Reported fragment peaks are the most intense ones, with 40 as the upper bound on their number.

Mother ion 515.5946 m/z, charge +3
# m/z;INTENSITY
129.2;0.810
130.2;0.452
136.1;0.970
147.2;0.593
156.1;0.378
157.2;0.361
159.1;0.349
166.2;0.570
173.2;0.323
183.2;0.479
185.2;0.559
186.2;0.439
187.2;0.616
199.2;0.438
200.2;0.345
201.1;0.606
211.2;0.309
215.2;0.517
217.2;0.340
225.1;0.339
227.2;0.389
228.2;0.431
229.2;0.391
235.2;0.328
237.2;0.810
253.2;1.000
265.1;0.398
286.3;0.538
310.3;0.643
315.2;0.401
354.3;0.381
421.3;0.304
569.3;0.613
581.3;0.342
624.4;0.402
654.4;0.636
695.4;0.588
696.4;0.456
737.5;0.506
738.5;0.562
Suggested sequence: HSEINNIINAEYK
Confidence: high
Mods: none
Elemental formula: C67H105N19O23
Bond coverage: 8 of 12
Protein: MICOS complex subunit MIC25 isoform X1 (551742, A0A7M7SRM2)
Protein positions: 112-124
Species: Apis mellifera
Stretches of unproven order: H1-S2, I4-N5, N9-E11
Labelled peaks:
Y immonium: 136.1
y1-H2O+: 129.2
y2+: 310.3
y1+: 147.2
b6+: 695.4
y6+: 737.5
y5+: 624.4
b3+: 354.3
b5+: 581.3
b2+: 225.1

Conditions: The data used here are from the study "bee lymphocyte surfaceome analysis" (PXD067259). The origin of the sample is Apis mellifera. Sample conditions: material: hemocytes; extract: cell-surface tryptic shaving peptides. The proteins underwent trypsin digestion. Instrument used: Orbitrap Exploris 240. Fragmentation used: HCD. MS2 resolution: low (0.5 m/z tolerance).